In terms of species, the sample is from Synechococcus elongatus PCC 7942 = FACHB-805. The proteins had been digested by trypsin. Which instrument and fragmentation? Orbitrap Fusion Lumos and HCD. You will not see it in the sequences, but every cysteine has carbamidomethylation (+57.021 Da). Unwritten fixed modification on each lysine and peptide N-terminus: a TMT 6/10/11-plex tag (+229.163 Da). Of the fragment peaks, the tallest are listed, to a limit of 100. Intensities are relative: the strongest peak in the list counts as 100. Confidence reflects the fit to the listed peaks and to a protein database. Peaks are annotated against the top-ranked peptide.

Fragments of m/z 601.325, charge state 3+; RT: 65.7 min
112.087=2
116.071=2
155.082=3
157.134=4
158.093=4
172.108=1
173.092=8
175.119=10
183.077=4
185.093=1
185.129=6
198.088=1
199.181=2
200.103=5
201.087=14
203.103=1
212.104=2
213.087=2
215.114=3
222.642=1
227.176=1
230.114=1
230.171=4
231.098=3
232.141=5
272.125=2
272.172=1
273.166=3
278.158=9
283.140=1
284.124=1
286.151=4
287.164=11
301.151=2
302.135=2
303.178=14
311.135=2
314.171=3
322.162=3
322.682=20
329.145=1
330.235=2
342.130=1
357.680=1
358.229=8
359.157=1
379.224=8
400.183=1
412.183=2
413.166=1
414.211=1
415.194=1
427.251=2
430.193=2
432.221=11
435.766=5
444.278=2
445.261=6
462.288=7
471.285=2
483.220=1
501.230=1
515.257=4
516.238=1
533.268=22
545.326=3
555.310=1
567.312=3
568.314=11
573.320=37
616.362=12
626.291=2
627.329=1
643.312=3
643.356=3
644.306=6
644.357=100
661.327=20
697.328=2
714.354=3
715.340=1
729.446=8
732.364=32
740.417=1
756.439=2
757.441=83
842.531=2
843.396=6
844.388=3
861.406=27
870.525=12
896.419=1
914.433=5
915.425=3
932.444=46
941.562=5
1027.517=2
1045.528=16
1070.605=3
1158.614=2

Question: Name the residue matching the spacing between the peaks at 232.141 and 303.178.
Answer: Delta = 71.037; match: alanine (A) (residue mass 71.037).

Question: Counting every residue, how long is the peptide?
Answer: It contains 15 residues.

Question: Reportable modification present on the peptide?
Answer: Nope.

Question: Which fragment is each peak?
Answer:
112.087,R-NH3 immonium
157.134,internal-AL-CO
158.093,y1-NH3+
172.108,internal-QA-CO
173.092,internal-AE-CO
175.119,y1+
183.077,internal-AE-H2O
185.129,internal-AL
199.181,internal-LI-CO
200.103,internal-QA
201.087,internal-AE
203.103,internal-TE-CO
212.104,internal-QT-H2O
213.087,internal-TE-H2O
215.114,y2-NH3+
227.176,internal-LI
230.114,internal-QT
230.171,cleaved tag
231.098,internal-TE
232.141,y2+
272.125,internal-AEA
283.140,internal-AQT-H2O
284.124,internal-TEA-H2O
286.151,y3-NH3+
301.151,internal-AQT
302.135,internal-TEA
303.178,y3+
311.135,internal-EAQ-H2O
314.171,internal-IAE
322.162,y6-H2O++
329.145,internal-EAQ
330.235,a1+
357.680,y7-H2O++
358.229,b1+
359.157,internal-QTE
400.183,internal-AEAQ
414.211,y4-H2O+
415.194,y4-NH3+
427.251,b2-H2O+
430.193,internal-EAQT
432.221,y4+
445.261,b2+
515.257,y5-H2O+
516.238,y5-NH3+
533.268,y5+
545.326,a3+
555.310,b3-H2O+
573.320,b3+
616.362,a4+
627.329,b4-NH3+
643.312,y6-H2O+
644.306,y6-NH3+
644.357,b4+
661.327,y6+
714.354,y7-H2O+
715.340,y7-NH3+
729.446,a5+
732.364,y7+
740.417,b5-NH3+
757.441,b5+
842.531,a6+
843.396,y8-H2O+
844.388,y8-NH3+
861.406,y8+
870.525,b6+
914.433,y9-H2O+
915.425,y9-NH3+
932.444,y9+
941.562,b7+
1027.517,y10-H2O+
1045.528,y10+
1070.605,b8+
1158.614,y11+

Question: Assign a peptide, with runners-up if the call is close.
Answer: QSQALIAEAQTEAGR, 99%

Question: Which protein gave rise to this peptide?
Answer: ATP synthase subunit b' (atpF2, Q31RF4), residues 90 to 104.

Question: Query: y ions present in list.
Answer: y1, y2, y3, y4, y5, y6, y7, y8, y9, y10 and y11.

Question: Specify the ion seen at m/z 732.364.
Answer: The annotation at m/z 732.364 is y7+, which stands for the last 7 residues (AQTEAGR), charge 1+.